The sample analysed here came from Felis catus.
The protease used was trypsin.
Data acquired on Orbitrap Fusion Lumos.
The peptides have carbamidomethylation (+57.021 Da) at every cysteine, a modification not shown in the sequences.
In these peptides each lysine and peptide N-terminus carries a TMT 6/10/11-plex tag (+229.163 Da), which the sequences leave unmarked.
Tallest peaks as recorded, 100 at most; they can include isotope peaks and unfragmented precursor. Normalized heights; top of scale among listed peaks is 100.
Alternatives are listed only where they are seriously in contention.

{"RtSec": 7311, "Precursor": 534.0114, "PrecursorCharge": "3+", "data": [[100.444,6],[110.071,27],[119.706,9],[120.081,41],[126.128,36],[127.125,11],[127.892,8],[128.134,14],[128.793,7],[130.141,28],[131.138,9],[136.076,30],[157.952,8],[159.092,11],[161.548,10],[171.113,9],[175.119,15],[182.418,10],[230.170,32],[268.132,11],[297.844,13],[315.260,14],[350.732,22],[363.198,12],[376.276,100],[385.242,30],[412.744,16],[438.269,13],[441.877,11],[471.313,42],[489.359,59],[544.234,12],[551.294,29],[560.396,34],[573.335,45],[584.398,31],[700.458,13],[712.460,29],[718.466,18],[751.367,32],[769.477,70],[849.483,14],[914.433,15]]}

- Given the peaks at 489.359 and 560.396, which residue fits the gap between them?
  The gap comes to 71.037. The residue that fits is alanine (A), residue mass 71.037.

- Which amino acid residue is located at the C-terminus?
  Lysine (K)

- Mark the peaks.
  376.28 = y1 +K; 489.36 = y2 +L; 560.40 = y3 +A; 718.47 = y5 +GT; 471.31 = b2 +LQ; 584.40 = b3 +I; 712.46 = b4 +Q; 769.48 = b5 +G; 700.46 = y5-H2O; 350.73 = y5-H2O^2; 315.26 = a1; 171.11 = internal GL; 230.17 = whole tag; 126.13 = reporter; 127.13 = reporter; 128.13 = reporter; 130.14 = reporter; 131.14 = reporter

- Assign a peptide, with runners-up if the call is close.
  LQIQGLGTALK (near certain)

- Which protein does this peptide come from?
  ERO1-like protein alpha (ERO1A, A0ABI7WGJ7), residues 403 to 413.

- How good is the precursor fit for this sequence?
  theoretical_mz=534.0115; error=-0.1 ppm.